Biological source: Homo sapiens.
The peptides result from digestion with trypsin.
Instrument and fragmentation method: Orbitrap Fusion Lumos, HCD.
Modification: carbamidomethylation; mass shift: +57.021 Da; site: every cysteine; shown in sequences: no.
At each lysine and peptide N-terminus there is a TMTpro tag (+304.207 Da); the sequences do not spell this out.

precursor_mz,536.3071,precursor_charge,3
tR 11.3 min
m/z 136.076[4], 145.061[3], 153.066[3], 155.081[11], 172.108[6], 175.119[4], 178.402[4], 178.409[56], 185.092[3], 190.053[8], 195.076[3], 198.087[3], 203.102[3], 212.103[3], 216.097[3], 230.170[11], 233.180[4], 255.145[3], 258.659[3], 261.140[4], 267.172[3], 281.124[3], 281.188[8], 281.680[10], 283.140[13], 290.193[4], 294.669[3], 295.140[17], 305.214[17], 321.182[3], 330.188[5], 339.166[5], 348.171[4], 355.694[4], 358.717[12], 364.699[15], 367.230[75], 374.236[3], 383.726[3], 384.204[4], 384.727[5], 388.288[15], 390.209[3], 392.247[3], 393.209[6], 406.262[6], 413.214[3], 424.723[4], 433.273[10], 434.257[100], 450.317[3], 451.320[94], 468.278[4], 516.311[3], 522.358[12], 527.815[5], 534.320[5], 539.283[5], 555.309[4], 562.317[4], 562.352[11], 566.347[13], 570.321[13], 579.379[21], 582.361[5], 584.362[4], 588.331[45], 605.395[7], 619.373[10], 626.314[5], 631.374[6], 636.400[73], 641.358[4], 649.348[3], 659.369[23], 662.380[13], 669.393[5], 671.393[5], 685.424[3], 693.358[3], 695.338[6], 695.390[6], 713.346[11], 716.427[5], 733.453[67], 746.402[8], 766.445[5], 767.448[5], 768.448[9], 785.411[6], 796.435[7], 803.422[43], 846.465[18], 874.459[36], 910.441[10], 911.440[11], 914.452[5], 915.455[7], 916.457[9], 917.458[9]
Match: EPGASGAPGQK (0.99)
Modifications: only the fixed ones | Chemical formula: C57[13C]14H117N15[15N]4O22 | Error: +1.4 ppm | Bonds covered: 9 of 10 | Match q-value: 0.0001 | Order not fixed by the main ion series: P2-G3
Matched peaks: internal SG 145.061; internal PG 155.081; internal GAS-18 198.087; internal GAS 216.097; y(2)-17^2 281.680; internal PGQ 283.140; y(2)^2 290.193; whole tag 305.214; y(4)-17^2 358.717; y(4)^2 367.230; a(1) 406.262; b(1) 434.257; y(1) 451.320; y(2)-17 562.352; b(3)-18 570.321; y(2) 579.379; b(3) 588.331; y(3)-17 619.373; a(4) 631.374; y(3) 636.400; b(4)-18 641.358; b(4) 659.369; y(4)-17 716.427; y(4) 733.453; b(5) 746.402; b(6)-18 785.411; b(6) 803.422; a(7) 846.465; b(7) 874.459
Likely also present: SM[Oxidation]SSVTEDK (3+, m/z 536.62): b(2) 539.283; y(2) 566.347; b(3) 626.314; y(3) 695.390; b(4) 713.346; y(4) 796.435